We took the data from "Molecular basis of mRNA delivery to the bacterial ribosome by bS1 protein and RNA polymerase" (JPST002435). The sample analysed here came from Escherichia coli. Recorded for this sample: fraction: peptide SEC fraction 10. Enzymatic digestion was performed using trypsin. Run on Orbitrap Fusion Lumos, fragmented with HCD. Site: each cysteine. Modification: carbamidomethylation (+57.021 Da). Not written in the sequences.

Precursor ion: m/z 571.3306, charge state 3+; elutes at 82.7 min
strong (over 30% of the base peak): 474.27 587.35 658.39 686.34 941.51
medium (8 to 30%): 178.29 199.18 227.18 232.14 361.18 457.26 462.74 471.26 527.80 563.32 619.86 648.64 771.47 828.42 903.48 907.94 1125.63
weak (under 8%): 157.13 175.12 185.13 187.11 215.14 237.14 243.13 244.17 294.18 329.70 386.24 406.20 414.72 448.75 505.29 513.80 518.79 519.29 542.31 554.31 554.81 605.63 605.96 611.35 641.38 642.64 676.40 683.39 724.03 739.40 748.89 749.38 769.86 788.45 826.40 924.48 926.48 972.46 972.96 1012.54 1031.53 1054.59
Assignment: LKGNTGE[Methyl]NLLALLEGR
Certainty: fair
Other possibilities: LK[Methyl]GNTGENLLALLEGR [speculative]
The fragments leave the site open.
Neutral mass: 1710.970 Da
Assignments for the leading candidate:
| m/z | ion |
|---|---|
| 157.13 | internal LA-CO |
| 175.12 | y1 |
| 185.13 | internal LA |
| 199.18 | internal LL-CO |
| 215.14 | internal LE-CO |
| 227.18 | internal LL |
| 232.14 | y2 |
| 243.13 | internal LE |
| 294.18 | y5++ |
| 329.70 | y6++ |
| 361.18 | y3 |
| 386.24 | y7++ |
| 406.20 | b8-NH3++ |
| 414.72 | b8++ |
| 462.74 | b9-NH3++ |
| 471.26 | b9++ |
| 474.27 | y4 |
| 518.79 | b10-H2O++ |
| 519.29 | b10-NH3++ |
| 527.80 | b10++ |
| 554.31 | b11-H2O++ |
| 554.81 | b11-NH3++ |
| 563.32 | b11++ |
| 587.35 | y5 |
| 611.35 | b12-NH3++ |
| 619.86 | b12++ |
| 658.39 | y6 |
| 676.40 | b13++ |
| 771.47 | y7 |
| 828.42 | b8 |
| 924.48 | b9-NH3 |
| 941.51 | b9 |
| 1054.59 | b10 |
| 1125.63 | b11 |